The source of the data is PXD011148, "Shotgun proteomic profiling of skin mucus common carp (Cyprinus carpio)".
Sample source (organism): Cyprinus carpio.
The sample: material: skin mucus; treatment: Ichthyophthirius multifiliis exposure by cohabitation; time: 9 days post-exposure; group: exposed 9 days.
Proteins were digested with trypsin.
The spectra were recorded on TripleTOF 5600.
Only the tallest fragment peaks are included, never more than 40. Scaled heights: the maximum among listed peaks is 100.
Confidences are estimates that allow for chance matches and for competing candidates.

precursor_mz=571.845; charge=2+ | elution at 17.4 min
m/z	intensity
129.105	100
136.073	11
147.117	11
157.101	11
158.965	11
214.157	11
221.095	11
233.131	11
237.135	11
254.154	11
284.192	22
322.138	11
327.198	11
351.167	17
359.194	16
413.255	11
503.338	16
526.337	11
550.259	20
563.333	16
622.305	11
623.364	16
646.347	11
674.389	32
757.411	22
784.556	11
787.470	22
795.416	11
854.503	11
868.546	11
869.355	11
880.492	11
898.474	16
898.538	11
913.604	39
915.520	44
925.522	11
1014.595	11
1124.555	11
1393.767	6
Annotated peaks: [(674.39, "y7"), (787.47, "y8 +I"), (915.52, "y9 +Q"), (1014.60, "y10 +V"), (526.34, "b5"), (854.50, "b8 +NIT"), (563.33, "prec-NH3++")]
Best match: KVQIGNITAAK
Certainty: high, 99%
Theoretical neutral mass: 1141.6819 Da
Backbone bonds with an ion: 6 of 10
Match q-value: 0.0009
Observed mass: 1141.675 Da